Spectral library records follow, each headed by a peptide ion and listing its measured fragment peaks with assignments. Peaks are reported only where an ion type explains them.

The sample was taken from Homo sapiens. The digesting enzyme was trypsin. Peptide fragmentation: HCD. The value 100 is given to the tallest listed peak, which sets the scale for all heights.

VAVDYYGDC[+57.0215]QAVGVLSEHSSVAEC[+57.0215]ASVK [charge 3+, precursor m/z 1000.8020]
101.07 [14] Q immonium
110.07 [20] H immonium
129.10 [41] y1-H2O
130.09 [11] y1-NH3
133.04 [40] C(cam) immonium
136.08 [100] Y immonium
143.12 [48] a2
147.11 [19] y1
171.11 [100] b2
201.12 [16] internal-LS
215.10 [14] internal-VD
228.13 [13] internal-AVG
251.10 [22] internal-DY-CO
279.10 [20] internal-DY
286.14 [27] internal-AVD
289.10 [12] internal-C[+57.0215]Q
333.21 [14] y3
378.17 [29] internal-VDY
385.21 [23] b4
442.16 [12] internal-DYY
449.20 [30] internal-AVDY
564.28 [14] y5
693.33 [16] y6
764.36 [23] y7
830.41 [19] y16^2+
915.47 [12] y18^2+
950.47 [15] y9
1037.49 [31] y10
1145.52 [29] y22^2+
1174.56 [26] y11
1303.59 [12] y12
1390.62 [24] y13
1503.71 [27] y14
1659.79 [27] y16
Chance of being right: 99%